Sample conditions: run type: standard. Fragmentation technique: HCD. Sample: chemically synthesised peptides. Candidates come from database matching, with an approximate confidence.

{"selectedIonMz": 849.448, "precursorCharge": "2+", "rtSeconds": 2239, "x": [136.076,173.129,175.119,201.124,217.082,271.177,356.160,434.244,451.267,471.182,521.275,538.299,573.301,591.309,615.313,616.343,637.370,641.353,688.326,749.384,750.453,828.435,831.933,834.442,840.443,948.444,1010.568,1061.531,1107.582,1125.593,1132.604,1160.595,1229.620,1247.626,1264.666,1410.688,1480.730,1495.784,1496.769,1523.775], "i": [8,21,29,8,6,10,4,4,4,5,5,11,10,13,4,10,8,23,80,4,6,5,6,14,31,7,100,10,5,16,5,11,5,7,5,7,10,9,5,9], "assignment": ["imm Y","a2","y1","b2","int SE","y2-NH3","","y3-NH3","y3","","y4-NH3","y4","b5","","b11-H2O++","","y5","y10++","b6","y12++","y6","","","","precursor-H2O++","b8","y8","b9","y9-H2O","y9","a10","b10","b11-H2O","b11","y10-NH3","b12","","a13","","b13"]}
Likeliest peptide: SISERDPYLVSYLR (99%)
Modifications: none | Monoisotopic mass: 1696.8784 Da | Bond coverage: 10 of 13 | Residues whose order the peaks leave open: S1-I2, S3-E4, P7-Y8